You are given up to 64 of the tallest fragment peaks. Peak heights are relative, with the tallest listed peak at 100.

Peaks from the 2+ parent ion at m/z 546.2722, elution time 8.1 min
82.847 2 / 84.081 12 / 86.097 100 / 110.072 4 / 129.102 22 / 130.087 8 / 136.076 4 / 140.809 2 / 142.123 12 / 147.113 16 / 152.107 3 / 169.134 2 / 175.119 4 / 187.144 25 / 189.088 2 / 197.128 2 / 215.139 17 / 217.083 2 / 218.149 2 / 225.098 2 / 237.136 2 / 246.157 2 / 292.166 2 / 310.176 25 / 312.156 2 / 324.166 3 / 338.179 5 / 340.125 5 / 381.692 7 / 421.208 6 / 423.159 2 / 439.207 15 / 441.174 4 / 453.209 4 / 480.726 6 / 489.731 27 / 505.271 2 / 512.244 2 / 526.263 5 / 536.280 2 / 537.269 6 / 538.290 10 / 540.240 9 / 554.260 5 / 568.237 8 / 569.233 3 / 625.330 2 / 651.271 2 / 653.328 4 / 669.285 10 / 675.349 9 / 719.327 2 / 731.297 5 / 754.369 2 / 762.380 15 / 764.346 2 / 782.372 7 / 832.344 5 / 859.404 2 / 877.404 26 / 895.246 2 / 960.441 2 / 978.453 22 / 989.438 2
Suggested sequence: ITDSHVEYK - 0.99
Monoisotopic mass: 1090.5295 Da | Intensity explained: 84%
Interpreted peaks:
imm(K-NH3)	84.081
imm(L/I)	86.097
imm(H)	110.072
y1-H2O+	129.102
y1-NH3+	130.087
imm(Y)	136.076
y1+	147.113
a2+	187.144
int(TD-CO)	189.088
b2-H2O+	197.128
b2+	215.139
int(TD)	217.083
int(SH)	225.098
int(HV)	237.136
y2-H2O+	292.166
y2+	310.176
b3-H2O+	312.156
int(SHV)	324.166
y5++	338.179
int(DSH)	340.125
y6++	381.692
y3-H2O+	421.208
y7++	439.207
int(TDSH)	441.174
int(SHVE)	453.209
y8-H2O++	480.726
y8++	489.731
a5+	526.263
p-H2O++	537.269
y4+	538.290
b5+	554.260
a6+	625.330
b6+	653.328
y5+	675.349
y6+	762.380
b7-H2O+	764.346
b7+	782.372
y7-H2O+	859.404
y7+	877.404
y8-H2O+	960.441
y8+	978.453

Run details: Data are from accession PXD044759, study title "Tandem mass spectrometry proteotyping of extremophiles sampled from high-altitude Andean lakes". Sample conditions: organism: unclassified Chromatiaceae bacterium; strain: isolate SS13; material: cells. Digestion enzyme: trypsin. Note that the instrument was Q Exactive HF.